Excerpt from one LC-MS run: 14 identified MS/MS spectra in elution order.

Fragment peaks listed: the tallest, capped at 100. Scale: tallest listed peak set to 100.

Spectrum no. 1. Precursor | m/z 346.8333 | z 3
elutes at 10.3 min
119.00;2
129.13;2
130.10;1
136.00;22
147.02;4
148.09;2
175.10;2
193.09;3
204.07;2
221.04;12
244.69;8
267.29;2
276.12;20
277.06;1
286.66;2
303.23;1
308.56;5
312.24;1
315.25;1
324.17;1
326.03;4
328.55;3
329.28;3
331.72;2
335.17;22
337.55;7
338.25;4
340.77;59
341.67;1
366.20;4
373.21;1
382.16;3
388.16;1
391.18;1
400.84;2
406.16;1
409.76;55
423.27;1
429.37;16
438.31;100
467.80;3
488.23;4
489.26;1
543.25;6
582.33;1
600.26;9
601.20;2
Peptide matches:
#1 YGSDKPDTR | confident
Formula: C43H67N13O17; Intensity explained: 74%
Fragment matches: 136.00 imm(Y) | 193.09 a(2) | 221.04 b(2) | 276.12 y(2) | 308.56 y(5)^2 | 340.77 p-H2O^3 | 366.20 y(6)^2 | 382.16 b(7)^2 | 409.76 y(7)^2 | 429.37 y(8)-H2O^2 | 438.31 y(8)^2 | 488.23 y(4) | 489.26 y(4) 13C

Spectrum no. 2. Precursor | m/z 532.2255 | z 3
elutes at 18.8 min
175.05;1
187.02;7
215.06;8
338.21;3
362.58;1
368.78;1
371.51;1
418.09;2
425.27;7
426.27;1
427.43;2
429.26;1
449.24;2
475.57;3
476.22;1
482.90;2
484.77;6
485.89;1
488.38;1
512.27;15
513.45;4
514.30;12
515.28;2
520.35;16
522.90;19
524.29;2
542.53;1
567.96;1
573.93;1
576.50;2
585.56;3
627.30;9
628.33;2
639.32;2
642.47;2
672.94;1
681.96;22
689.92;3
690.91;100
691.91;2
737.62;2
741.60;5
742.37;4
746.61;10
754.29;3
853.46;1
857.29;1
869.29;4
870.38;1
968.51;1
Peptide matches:
#1 LTPHSSDDDDSSYR | confident
Formula: C64H95N19O29; Intensity explained: 60%
Fragment matches: 215.06 b(2) | 338.21 y(2) | 425.27 y(3) | 426.27 y(3) 13C | 484.77 b(9)^2 | 512.27 y(4) | 513.45 y(4) 13C | 627.30 y(5) | 628.33 y(5) 13C | 642.47 y(11)^2 | 681.96 y(12)-H2O^2 | 690.91 y(12)^2 | 741.60 y(13)^2

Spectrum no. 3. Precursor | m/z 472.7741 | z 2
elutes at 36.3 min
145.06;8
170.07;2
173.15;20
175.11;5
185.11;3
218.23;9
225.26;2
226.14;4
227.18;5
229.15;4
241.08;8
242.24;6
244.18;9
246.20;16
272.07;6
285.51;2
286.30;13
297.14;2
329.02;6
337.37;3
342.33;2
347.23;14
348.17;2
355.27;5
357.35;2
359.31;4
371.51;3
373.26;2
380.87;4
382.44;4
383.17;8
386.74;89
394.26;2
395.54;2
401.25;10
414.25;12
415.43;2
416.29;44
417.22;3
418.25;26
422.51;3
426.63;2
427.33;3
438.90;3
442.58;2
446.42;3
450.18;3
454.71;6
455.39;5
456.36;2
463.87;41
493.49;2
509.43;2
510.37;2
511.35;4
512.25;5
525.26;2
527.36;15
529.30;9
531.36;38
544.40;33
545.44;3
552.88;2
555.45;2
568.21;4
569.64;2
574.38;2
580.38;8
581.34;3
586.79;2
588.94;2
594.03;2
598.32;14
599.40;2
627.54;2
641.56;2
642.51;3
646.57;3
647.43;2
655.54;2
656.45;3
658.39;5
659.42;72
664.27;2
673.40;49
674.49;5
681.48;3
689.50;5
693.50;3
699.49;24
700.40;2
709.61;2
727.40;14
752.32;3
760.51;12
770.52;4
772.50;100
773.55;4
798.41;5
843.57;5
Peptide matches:
#1 TAIQIAEAK | confident
Formula: C41H73N11O14; Intensity explained: 59%
Fragment matches: 145.06 a(2) | 173.15 b(2) | 218.23 y(2) | 286.30 b(3) | 347.23 y(3) | 386.74 y(7)^2 | 401.25 y(4)-NH3 | 414.25 b(4) | 415.43 b(4) 13C | 418.25 y(4) | 463.87 p-H2O^2 | 527.36 b(5) | 531.36 y(5) | 580.38 b(6)-H2O | 598.32 b(6) | 599.40 b(6) 13C | 659.42 y(6) | 699.49 a(7) | 727.40 b(7) | 770.52 a(8) | 772.50 y(7) | 773.55 y(7) 13C | 798.41 b(8) | 843.57 y(8)

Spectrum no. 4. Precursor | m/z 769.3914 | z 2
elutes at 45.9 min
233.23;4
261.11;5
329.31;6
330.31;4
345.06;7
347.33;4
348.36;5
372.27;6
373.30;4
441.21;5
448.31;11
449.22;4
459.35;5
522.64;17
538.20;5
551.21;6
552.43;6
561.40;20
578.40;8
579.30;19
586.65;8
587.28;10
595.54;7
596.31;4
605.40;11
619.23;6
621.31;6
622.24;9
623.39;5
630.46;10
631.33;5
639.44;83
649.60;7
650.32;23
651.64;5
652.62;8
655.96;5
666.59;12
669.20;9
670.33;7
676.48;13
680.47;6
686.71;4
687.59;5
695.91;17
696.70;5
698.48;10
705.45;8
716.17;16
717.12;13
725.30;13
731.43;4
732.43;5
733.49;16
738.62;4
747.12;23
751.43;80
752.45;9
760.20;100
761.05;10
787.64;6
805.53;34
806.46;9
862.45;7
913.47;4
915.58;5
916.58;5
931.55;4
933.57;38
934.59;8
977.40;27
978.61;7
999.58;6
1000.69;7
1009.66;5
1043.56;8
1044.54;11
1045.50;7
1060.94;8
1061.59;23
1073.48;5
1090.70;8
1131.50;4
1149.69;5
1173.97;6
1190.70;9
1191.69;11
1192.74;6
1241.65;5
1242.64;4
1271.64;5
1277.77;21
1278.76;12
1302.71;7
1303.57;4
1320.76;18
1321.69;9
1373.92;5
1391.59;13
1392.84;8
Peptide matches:
#1 FLSEQKEDLTEAK | confident
Formula: C67H108N16O25; Intensity explained: 53%
Fragment matches: 233.23 a(2) | 329.31 y(3)-H2O | 347.33 y(3) | 348.36 b(3) | 448.31 y(4) | 449.22 y(4) 13C | 459.35 b(4)-H2O | 561.40 y(5) | 587.28 b(5)-H2O | 605.40 b(5) | 630.46 y(11)-H2O^2 | 639.44 y(11)^2 | 676.48 y(6) | 695.91 y(12)^2 | 705.45 a(6) | 733.49 b(6) | 760.20 p-H2O^2 | 805.53 y(7) | 806.46 y(7) 13C | 862.45 b(7) | 915.58 y(8)-H2O | 933.57 y(8) | 934.59 y(8) 13C | 977.40 b(8) | 1043.56 y(9)-H2O | 1044.54 y(9)-NH3 | 1045.50 y(9)-NH3 13C | 1061.59 y(9) | 1090.70 b(9) | 1190.70 y(10) | 1191.69 b(10) | 1192.74 b(10) 13C | 1277.77 y(11) | 1278.76 y(11) 13C | 1302.71 b(11)-H2O | 1303.57 b(11)-H2O 13C | 1320.76 b(11) | 1321.69 b(11) 13C

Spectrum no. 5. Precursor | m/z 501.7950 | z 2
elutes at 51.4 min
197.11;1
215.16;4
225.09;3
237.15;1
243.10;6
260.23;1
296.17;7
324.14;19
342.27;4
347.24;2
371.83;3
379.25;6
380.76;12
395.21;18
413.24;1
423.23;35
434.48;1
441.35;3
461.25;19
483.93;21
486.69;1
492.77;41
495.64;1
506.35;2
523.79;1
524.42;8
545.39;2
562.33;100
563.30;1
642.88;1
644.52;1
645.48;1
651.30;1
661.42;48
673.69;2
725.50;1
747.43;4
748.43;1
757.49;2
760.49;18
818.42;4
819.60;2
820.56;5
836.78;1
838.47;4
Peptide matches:
#1 ELVVTNSIK | confident
Formula: C44H79N11O15; Intensity explained: 77%
Fragment matches: 215.16 a(2) | 225.09 b(2)-H2O | 260.23 y(2) | 324.14 b(3)-H2O | 342.27 b(3) | 347.24 y(3) | 371.83 y(7)-H2O^2 | 380.76 y(7)^2 | 423.23 b(4)-H2O | 441.35 b(4) | 461.25 y(4) | 492.77 p-H2O^2 | 524.42 b(5)-H2O | 545.39 y(5)-NH3 | 562.33 y(5) | 563.30 y(5) 13C | 661.42 y(6) | 760.49 y(7) | 838.47 b(8)-H2O

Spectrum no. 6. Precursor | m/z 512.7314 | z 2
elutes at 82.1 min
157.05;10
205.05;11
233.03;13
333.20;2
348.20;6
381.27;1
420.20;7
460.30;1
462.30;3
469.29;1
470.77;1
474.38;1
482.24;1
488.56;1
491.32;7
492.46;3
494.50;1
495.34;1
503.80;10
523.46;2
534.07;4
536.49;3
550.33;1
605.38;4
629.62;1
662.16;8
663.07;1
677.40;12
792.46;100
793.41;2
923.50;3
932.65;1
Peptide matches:
#1 TMDWASWK | confident
Formula: C47H65N11O13S; Intensity explained: 81%
Fragment matches: 205.05 a(2) | 233.03 b(2) | 333.20 y(2) | 348.20 b(3) | 420.20 y(3) | 462.30 y(7)^2 | 491.32 y(4) | 492.46 y(4) 13C | 503.80 p-H2O^2 | 605.38 b(5) | 677.40 y(5) | 792.46 y(6) | 793.41 y(6) 13C | 923.50 y(7)

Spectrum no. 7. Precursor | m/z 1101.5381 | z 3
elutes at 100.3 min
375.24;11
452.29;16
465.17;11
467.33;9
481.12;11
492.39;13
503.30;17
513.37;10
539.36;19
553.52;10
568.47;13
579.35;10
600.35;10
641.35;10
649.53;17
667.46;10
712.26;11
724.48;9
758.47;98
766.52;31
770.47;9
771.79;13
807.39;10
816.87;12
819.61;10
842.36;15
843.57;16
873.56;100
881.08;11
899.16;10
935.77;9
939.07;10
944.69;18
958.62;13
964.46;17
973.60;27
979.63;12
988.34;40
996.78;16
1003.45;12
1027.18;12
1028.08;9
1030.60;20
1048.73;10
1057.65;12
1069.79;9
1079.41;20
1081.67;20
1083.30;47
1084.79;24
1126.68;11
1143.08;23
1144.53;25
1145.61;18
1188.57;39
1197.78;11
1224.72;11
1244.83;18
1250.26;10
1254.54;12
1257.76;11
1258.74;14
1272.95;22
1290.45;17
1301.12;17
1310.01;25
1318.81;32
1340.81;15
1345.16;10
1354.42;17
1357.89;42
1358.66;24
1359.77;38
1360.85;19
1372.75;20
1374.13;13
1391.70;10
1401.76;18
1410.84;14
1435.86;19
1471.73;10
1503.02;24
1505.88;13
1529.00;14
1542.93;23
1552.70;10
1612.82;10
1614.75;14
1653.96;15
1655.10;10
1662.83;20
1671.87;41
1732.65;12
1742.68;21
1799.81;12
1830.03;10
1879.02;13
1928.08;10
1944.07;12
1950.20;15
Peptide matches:
#1 GALIGALAGNNEYINAEGTNEQTQDPSAQEVK | probable
Formula: C138H220N40O54; Intensity explained: 36%
Fragment matches: 375.24 y(3) | 503.30 y(4) | 568.47 a(7) | 649.53 b(8)-H2O | 667.46 b(8) | 724.48 b(9) | 758.47 y(7) | 873.56 y(8) | 881.08 y(16)^2 | 973.60 y(18)^2 | 1081.67 b(12) | 1244.83 b(13) | 1290.45 y(23)^2 | 1318.81 y(24)^2 | 1340.81 b(14)-NH3 | 1354.42 y(25)^2 | 1357.89 b(14) | 1359.77 y(12) | 1360.85 y(12) 13C | 1410.84 y(26)^2 | 1542.93 b(16) | 1653.96 b(17)-H2O | 1655.10 b(17)-H2O 13C | 1671.87 b(17) | 1830.03 b(19) | 1944.07 b(20)

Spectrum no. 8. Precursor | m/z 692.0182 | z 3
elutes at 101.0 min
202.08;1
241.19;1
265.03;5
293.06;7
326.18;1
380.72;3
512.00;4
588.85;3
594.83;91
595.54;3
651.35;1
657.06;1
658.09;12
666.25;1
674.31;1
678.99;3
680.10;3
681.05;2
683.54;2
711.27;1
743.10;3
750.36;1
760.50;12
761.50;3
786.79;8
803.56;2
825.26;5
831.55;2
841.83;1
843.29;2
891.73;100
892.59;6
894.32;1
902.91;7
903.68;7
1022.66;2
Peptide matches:
#1 YEPLSQGFLHAAPPDIYR | probable
Formula: C97H140N24O27; Intensity explained: 79%
Fragment matches: 293.06 b(2) | 380.72 y(6)^2 | 594.83 y(16)^3 | 658.09 b(12)^2 | 678.99 y(12)^2 | 743.10 y(13)^2 | 760.50 y(6) | 761.50 y(6) 13C | 786.79 y(14)^2 | 843.29 y(15)^2 | 891.73 y(16)^2

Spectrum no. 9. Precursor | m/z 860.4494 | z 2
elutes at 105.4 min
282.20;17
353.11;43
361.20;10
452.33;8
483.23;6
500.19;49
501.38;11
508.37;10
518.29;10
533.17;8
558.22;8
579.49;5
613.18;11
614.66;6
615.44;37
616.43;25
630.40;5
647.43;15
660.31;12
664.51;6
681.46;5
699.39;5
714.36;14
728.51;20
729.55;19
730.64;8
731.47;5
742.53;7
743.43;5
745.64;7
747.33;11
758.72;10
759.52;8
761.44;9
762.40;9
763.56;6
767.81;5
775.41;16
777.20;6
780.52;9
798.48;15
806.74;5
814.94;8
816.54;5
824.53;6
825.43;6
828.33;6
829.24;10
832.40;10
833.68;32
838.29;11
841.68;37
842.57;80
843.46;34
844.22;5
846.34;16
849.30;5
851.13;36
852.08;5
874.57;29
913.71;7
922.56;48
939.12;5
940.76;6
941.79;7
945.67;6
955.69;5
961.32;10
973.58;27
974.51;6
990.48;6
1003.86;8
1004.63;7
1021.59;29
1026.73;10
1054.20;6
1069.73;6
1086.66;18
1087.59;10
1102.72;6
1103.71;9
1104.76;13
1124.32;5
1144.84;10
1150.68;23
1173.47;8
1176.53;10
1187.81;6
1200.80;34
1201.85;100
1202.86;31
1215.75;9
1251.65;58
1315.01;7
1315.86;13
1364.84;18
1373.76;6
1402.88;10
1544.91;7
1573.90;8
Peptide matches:
#1 GQGLITEVFQNGELSK | confident
Formula: C75H122N20O26; Intensity explained: 22%
Fragment matches: 452.33 b(5)-NH3 | 630.40 y(6)-NH3 | 647.43 y(6) | 681.46 b(7)-H2O | 699.39 b(7) | 775.41 y(7) | 780.52 b(8)-H2O | 798.48 b(8) | 851.13 p-H2O^2 | 922.56 y(8) | 945.67 b(9) | 1021.59 y(9) | 1150.68 y(10) | 1187.81 b(11) | 1251.65 y(11) | 1364.84 y(12) | 1373.76 b(13) | 1573.90 b(15)

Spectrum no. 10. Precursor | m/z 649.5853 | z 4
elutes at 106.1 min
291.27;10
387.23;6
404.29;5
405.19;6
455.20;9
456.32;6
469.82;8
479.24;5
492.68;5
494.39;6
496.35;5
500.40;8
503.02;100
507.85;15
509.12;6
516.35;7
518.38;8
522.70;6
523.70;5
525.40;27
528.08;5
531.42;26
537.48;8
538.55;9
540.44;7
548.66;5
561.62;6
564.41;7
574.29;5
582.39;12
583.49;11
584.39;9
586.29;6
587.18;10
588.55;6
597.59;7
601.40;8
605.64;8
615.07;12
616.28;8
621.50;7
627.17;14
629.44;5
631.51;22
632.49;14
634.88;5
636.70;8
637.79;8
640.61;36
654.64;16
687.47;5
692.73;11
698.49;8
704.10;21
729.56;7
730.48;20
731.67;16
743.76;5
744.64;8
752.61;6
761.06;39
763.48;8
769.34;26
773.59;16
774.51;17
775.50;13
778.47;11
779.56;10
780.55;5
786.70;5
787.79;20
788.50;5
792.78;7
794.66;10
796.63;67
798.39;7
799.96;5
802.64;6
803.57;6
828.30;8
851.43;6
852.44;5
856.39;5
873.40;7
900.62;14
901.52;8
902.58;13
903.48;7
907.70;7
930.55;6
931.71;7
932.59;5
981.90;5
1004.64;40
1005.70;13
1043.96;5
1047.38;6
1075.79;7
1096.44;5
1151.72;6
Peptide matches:
#1 EYHLHDVDIANVNAPYQIVISGK | confident
Formula: C117H179N31O36; Intensity explained: 35%
Fragment matches: 291.27 y(3) | 404.29 y(4) | 503.02 y(9)^2 or y(5) | 507.85 b(13)^3 | 531.42 b(14)^3 | 538.55 y(10)^2 | 654.64 b(11)^2 | 704.10 b(12)^2 | 744.64 y(7) | 761.06 b(13)^2 | 769.34 b(20)^3 | 796.63 b(14)^2 | 851.43 y(16)^2 | 1004.64 y(9) | 1005.70 y(9) 13C

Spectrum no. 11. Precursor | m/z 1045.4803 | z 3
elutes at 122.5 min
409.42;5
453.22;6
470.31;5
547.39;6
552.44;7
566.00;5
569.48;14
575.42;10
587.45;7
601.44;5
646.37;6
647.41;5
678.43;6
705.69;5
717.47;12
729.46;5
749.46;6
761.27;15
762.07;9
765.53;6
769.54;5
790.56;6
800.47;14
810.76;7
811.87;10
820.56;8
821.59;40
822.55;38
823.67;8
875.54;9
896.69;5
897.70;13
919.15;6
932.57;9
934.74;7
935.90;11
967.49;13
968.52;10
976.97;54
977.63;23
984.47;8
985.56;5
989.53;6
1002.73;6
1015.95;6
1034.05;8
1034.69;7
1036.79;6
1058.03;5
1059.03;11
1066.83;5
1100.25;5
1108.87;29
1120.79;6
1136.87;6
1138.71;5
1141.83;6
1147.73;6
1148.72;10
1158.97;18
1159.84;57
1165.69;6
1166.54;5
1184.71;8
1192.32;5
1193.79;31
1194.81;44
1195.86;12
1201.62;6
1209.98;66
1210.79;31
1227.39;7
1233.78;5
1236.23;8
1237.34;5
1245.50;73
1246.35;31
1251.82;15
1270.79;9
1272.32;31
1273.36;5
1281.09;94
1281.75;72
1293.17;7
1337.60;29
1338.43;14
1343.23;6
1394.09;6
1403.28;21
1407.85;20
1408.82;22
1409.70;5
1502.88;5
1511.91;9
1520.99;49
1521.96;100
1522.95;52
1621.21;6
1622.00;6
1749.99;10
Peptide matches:
#1 IGC[Carbamidomethyl]MIAATTTYPMTSKPEDVFAAMENER | confident
Formula: C133H212N34O45S4; Intensity explained: 31%
Fragment matches: 575.42 b(5) or y(15)^3 | 646.37 b(6) | 678.43 y(5) | 717.47 b(7) | 749.46 y(6) | 800.47 b(15)^2 or b(8)-H2O | 811.87 y(14)^2 | 820.56 y(7) | 967.49 y(8) | 968.52 y(8) 13C | 977.63 b(18)^2 | 1058.03 y(18)^2 | 1108.87 y(19)^2 | 1158.97 y(20)^2 | 1193.79 b(22)^2 | 1209.98 y(21)^2 | 1236.23 y(22)-H2O^2 | 1245.50 y(22)^2 | 1281.09 y(23)^2 | 1337.60 y(24)^2 | 1407.85 y(12) or b(26)-NH3^2

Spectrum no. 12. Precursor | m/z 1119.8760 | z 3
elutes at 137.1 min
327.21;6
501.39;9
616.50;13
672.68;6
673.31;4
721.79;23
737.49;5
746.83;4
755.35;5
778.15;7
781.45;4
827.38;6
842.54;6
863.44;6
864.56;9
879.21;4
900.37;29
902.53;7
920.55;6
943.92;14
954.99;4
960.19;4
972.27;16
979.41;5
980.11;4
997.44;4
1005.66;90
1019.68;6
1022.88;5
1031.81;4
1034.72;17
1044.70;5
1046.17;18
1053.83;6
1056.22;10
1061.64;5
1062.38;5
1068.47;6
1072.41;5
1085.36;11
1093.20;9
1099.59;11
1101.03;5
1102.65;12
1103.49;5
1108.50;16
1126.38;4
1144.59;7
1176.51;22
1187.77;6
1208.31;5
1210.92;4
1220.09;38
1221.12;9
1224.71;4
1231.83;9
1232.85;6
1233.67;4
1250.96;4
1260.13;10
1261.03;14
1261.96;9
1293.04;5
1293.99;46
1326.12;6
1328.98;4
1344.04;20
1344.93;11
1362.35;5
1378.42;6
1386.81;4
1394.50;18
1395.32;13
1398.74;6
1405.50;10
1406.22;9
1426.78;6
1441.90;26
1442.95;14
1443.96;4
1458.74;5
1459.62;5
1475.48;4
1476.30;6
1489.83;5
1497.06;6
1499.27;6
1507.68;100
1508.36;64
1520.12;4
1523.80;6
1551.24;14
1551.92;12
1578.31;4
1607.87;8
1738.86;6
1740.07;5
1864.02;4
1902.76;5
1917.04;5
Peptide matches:
#1 GVTSPETTFSTC[Carbamidomethyl]FGSPFLPLPAHVYAEM[Oxidation]LGK | confident
Formula: C153H229N35O46S2; Intensity explained: 37%
Fragment matches: 327.21 b(4)-H2O | 616.50 y(11)^2 | 721.79 y(13)^2 | 778.15 y(14)^2 | 827.38 y(7) | 900.37 y(16)^2 | 920.55 b(9) | 943.92 y(17)^2 | 972.27 y(18)^2 | 1108.50 b(11) | 1176.51 y(21)^2 | 1220.09 y(22)^2 | 1231.83 y(11) | 1232.85 y(11) 13C | 1344.04 y(24)^2 | 1394.50 y(25)^2 | 1441.90 y(13) | 1442.95 y(13) 13C | 1458.74 y(26)^2 | 1507.68 y(27)^2 | 1551.24 y(28)^2 | 1917.04 b(18)

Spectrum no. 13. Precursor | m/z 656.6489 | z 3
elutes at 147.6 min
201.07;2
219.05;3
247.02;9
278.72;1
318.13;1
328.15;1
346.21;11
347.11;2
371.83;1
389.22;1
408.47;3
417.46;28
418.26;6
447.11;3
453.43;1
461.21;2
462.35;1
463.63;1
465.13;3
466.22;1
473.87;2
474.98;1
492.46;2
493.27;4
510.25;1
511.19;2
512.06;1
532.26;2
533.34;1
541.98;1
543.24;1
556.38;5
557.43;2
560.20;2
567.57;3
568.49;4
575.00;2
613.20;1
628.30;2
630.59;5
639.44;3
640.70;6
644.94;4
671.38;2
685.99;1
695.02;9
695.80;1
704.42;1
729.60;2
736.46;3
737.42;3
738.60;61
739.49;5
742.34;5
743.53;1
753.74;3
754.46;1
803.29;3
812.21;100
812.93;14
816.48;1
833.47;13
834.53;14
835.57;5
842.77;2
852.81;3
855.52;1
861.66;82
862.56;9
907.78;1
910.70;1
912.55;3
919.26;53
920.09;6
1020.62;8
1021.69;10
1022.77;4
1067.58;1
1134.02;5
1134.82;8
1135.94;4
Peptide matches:
#1 MDVFSEYLAGIADPFHR | confident
Formula: C90H130N22O26S; Intensity explained: 60%
Fragment matches: 219.05 a(2) | 247.02 b(2) | 346.21 b(3) | 492.46 y(9)^2 | 556.38 y(4) | 557.43 y(4) 13C | 630.59 y(11)^2 | 695.02 y(12)^2 | 738.60 y(13)^2 | 742.34 y(6) | 743.53 y(6) 13C | 812.21 y(14)^2 | 861.66 y(15)^2 | 912.55 y(8) | 919.26 y(16)^2

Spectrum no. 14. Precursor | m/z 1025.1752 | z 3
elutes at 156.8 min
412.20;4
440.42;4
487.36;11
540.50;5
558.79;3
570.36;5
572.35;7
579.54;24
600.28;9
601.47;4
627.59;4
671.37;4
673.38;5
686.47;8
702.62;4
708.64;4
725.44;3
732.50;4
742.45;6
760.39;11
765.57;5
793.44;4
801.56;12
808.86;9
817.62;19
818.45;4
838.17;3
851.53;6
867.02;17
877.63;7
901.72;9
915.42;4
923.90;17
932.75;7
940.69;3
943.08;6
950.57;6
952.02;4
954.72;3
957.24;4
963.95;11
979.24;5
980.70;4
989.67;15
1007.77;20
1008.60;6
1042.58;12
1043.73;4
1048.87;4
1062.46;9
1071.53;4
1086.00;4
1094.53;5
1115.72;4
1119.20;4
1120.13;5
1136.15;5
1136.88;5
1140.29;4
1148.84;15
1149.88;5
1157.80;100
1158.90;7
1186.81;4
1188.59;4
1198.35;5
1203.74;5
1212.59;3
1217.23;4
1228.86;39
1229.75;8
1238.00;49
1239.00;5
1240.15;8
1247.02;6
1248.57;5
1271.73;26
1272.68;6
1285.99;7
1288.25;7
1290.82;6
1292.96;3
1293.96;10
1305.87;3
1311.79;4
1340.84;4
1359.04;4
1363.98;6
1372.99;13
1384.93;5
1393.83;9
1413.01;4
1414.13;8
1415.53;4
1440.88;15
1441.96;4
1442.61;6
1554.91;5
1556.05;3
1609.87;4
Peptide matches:
#1 DIEELC[Carbamidomethyl]PNAWLVNFTNPAGMVTEALLR | confident
Formula: C136H213N35O42S2; Intensity explained: 54%
Fragment matches: 487.36 b(4) | 579.54 y(11)^2 | 600.28 b(5) | 702.62 y(6) | 742.45 b(6)-H2O | 760.39 b(6) | 801.56 y(7) | 808.86 y(15)-H2O^2 or y(15)-NH3^2 | 817.62 y(15)^2 | 867.02 y(16)^2 | 923.90 y(17)^2 | 932.75 y(8) | 989.67 y(9) | 1007.77 b(17)^2 or y(18)-H2O^2 | 1042.58 b(9) | 1043.73 b(9) 13C | 1148.84 y(21)-H2O^2 | 1157.80 y(11) | 1158.90 y(11) 13C | 1238.00 y(22)^2 | 1271.73 y(12) | 1272.68 y(12) 13C | 1359.04 y(24)^2 | 1372.99 y(13) | 1393.83 b(25)^2 | 1440.88 b(12) | 1441.96 b(12) 13C | 1554.91 b(13) | 1556.05 b(13) 13C

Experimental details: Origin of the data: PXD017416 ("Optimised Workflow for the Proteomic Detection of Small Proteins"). The origin of the sample is Bacillus subtilis subsp. subtilis str. 168. Cells sonicated; optional small-protein enrichment on 8.5 nm pore styrene-divinylbenzene resin; TCEP/iodoacetamide; digestion with trypsin, Lys-C or Arg-C (RapiGest in main experiment); C18 tips; nanoLC C18 20 cm; top20 CID on Orbitrap Elite or top10 HCD on Q Exactive. Recorded for this sample: strain: 168 trp+; material: cells; extract: trypsin digest; method: LTQ Orbitrap Elite, CID. Digest: trypsin. The fragmentation method was CID. MS2 resolution: low (0.5 m/z tolerance).